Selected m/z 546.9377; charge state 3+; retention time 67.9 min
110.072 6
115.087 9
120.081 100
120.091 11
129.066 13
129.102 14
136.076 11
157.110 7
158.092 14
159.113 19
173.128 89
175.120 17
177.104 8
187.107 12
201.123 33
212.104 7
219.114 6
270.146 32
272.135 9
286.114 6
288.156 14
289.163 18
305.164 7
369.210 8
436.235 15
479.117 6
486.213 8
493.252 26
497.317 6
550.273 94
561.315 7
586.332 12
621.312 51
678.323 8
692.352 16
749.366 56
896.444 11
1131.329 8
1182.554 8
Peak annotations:
mz,ion
120.081,immonium F
550.273,y6
173.128,a2
749.366,y9
621.312,y7
201.123,b2
270.146,b3-H2O
493.252,y5
159.113,int. SV-CO
289.163,y3
175.120,y1
692.352,y8
436.235,y4
288.156,b3
158.092,y1-NH3
129.066,int. AG
187.107,int. SV
896.444,y10
272.135,y3-NH3
369.210,b4-H2O
157.110,y1-H2O
Sequence: SISVAGGGGGFGAAGGFGGR (secure)
Molecular formula: C70H107N23O23 | Calculated mass: 1637.7910 Da | Mass error: +0.2 ppm | Matched intensity: 82% | Source protein: Keratin, type II cytoskeletal 2 epidermal (KRT2, P35908) | Residues: 73-92 | Protein's organism: Homo sapiens | Neutral mass: 1637.791 Da | Peptide ends: one end was not made by the enzyme

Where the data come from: Sample organism: Homo sapiens. Proteins were proteolysed with trypsin. Tandem mass spectra were obtained by HCD.